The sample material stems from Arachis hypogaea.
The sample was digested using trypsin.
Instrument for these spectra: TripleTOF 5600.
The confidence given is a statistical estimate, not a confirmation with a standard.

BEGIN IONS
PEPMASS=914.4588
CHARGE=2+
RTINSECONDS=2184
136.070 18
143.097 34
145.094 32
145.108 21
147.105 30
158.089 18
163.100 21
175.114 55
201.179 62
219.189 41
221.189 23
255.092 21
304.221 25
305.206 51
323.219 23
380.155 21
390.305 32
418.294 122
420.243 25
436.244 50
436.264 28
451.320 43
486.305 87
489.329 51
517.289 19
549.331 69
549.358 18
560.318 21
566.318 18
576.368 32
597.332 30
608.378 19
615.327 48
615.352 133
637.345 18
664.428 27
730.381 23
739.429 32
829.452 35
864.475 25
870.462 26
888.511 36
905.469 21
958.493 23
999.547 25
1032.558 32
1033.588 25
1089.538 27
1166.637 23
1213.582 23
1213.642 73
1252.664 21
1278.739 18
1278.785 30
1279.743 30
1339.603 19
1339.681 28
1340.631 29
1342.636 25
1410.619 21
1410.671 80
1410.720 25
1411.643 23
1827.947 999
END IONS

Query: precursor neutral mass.
1826.903 Da, found by subtracting 1.00728 from the m/z and multiplying the difference by 2.

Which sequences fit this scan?
[+304.2054]-LASYMEVDEPTLR 99%

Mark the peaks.
486.305 y4, 615.352 y5, 730.381 y6, 829.452 y7, 958.493 y8, 1089.538 y9, 1339.603 y11, 1410.671 y12, 418.294 b1, 489.329 b2, 576.368 b3, 739.429 b4, 870.462 b5, 1342.636 b9, 597.332 y5-H2O, 390.305 a1, 905.469 precursor-H2O 2+, 1827.947 precursor

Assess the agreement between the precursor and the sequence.
The calculated value is m/z 914.4768, and the resulting error is -19.7 ppm.